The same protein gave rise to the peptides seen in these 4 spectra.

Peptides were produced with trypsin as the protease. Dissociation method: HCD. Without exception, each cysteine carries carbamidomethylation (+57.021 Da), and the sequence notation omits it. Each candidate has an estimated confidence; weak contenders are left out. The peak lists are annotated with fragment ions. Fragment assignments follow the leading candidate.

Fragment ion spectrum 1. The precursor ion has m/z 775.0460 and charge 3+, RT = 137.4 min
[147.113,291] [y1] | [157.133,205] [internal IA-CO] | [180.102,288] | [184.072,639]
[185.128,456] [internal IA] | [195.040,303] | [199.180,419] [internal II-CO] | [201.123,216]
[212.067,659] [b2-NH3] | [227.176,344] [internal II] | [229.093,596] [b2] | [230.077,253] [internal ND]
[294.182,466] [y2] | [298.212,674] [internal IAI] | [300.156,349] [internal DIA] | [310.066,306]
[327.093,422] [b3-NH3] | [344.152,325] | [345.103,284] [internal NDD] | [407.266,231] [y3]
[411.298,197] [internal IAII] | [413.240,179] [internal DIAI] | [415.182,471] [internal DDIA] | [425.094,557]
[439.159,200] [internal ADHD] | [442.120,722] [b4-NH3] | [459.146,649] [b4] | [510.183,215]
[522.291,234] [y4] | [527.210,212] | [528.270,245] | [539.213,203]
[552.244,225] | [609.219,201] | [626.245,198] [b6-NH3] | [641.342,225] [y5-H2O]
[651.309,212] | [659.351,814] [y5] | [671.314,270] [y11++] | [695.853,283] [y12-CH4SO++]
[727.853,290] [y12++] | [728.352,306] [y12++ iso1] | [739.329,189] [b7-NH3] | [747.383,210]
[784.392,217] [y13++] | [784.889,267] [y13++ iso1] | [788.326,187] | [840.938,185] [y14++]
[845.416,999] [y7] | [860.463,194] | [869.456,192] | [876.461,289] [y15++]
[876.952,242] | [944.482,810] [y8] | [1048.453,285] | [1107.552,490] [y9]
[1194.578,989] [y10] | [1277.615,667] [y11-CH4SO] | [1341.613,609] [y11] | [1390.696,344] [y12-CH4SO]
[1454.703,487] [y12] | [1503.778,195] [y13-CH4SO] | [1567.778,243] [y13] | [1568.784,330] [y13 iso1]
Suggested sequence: NNDDIAIIIM[+15.9949]SYVADHDIFK
How sure: 0.99

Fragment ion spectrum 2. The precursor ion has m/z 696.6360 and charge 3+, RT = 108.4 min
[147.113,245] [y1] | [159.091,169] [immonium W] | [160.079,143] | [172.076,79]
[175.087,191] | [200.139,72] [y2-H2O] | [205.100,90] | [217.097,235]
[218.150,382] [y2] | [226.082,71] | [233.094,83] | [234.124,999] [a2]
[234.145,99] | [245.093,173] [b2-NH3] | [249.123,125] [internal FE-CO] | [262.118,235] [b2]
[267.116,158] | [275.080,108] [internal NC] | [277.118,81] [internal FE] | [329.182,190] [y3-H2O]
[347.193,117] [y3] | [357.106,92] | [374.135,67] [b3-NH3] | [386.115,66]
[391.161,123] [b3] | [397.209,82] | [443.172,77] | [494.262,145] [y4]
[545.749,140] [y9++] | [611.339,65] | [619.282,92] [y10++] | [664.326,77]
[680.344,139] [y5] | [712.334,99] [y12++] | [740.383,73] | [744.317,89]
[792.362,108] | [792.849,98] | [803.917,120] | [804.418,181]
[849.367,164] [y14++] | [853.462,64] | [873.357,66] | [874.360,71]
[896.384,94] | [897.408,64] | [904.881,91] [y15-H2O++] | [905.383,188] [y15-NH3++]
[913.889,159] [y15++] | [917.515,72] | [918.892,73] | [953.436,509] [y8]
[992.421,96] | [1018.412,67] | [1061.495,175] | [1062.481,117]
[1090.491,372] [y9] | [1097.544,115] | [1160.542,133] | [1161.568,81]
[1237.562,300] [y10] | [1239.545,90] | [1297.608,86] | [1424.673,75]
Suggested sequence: NFENCSVFHGSEWFEAK
How sure: 0.99

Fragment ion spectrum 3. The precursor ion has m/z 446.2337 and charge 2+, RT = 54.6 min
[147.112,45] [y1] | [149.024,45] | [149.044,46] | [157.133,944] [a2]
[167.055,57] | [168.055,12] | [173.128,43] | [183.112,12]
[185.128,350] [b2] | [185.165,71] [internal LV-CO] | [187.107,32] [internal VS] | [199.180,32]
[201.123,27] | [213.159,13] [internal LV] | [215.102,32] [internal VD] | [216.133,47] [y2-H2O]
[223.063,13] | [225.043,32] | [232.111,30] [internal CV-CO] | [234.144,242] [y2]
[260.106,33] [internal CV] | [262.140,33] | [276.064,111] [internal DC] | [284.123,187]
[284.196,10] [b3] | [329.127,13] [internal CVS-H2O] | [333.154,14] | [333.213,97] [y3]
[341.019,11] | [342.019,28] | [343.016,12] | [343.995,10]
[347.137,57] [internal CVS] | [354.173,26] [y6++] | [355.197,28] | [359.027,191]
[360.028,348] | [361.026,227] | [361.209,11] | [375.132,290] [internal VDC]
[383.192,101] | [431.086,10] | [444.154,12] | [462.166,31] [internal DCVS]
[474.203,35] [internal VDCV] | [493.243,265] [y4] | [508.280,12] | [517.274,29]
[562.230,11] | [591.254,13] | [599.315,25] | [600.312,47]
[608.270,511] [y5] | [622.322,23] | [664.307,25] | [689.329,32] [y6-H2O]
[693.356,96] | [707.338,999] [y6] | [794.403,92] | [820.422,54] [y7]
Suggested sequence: ALVDCVSK
How sure: 0.99

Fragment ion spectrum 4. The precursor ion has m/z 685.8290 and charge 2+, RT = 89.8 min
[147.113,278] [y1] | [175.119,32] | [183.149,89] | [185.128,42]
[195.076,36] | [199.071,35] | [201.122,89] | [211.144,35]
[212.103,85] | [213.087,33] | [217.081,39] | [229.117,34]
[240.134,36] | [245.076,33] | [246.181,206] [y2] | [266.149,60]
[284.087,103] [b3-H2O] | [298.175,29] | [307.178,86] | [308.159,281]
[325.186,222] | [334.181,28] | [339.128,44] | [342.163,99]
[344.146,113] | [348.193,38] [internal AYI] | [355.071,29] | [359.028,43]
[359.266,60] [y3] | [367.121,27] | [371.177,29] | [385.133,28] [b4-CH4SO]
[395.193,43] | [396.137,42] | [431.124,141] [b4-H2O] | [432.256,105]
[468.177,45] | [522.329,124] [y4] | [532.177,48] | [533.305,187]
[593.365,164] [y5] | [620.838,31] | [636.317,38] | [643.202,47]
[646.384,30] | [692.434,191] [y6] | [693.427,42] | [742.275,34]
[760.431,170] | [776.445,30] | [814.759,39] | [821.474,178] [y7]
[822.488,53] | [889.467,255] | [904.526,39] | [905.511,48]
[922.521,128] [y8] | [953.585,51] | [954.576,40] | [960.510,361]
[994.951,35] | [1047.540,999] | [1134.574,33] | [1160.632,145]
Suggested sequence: EGDM[+15.9949]TEVAYIVK
How sure: 0.99
Further peaks fit a co-eluting peptide: NPISAENITGLSR/2 at m/z 686.37, with 175.119 y1, 212.103 b2, 325.186 b3, 432.256 y4, 533.305 y5, 646.384 y6, 760.431 y7, 889.467 y8, 960.510 y9, 1047.540 y10, 1160.632 y11

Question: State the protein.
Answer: Transcriptional regulator (B9G79_02165, A0A1Z3N4Q6, Bdellovibrio bacteriovorus).

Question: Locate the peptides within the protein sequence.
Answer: NFENCSVFHGSEWFEAK (31-47), NNDDIAIIIMSYVADHDIFK (81-100), ALVDCVSK (119-126), EGDMTEVAYIVK (153-164).

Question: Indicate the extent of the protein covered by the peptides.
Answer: Together they cover 57 out of 253 residues (23%).